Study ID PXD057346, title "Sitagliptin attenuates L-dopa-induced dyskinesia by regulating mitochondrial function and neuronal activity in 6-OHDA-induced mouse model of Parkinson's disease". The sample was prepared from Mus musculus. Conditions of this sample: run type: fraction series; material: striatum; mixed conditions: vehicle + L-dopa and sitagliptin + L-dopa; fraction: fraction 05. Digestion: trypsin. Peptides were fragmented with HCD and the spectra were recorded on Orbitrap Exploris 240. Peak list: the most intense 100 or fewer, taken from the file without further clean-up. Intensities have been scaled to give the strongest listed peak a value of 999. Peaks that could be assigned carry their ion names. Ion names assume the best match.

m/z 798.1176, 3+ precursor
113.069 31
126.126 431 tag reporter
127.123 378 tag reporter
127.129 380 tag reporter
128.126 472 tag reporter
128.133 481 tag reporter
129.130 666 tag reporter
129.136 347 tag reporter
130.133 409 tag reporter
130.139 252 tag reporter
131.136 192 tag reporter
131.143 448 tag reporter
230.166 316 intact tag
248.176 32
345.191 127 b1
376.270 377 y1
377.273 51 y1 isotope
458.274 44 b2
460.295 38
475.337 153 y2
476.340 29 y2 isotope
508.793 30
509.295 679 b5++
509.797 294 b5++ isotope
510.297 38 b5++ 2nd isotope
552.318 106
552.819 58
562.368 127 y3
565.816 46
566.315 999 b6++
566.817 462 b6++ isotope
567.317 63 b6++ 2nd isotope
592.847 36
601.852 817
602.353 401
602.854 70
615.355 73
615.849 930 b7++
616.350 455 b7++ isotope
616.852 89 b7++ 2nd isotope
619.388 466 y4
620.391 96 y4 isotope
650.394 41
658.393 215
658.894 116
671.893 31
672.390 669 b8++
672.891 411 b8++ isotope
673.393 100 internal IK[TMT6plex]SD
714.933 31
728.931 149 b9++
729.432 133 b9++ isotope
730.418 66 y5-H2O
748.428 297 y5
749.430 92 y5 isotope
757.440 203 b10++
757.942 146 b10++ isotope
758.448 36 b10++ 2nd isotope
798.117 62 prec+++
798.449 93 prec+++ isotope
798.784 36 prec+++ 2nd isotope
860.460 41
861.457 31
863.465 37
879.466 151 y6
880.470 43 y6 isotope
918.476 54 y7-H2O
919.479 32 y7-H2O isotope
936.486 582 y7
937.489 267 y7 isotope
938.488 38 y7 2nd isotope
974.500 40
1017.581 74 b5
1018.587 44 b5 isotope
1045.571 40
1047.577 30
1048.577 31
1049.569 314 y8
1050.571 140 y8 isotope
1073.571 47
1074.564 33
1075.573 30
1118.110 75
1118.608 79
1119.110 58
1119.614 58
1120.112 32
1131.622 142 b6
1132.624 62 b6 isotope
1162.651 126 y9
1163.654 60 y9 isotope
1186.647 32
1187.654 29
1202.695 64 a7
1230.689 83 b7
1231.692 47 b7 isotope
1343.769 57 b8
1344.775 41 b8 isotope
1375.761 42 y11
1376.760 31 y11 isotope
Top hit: [TMT6plex]-DIK[TMT6plex]SDNVLLGMEGSVK[TMT6plex]
Posterior probability: 99%
Alternative assignments: none
Elemental formula: C96[13C]12H185N22[15N]3O32S; Precursor mass error: -14.3 ppm; Backbone bonds with an ion: 13 of 15; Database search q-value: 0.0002; Taxon: Mus musculus; Order taken from the database: K3-D5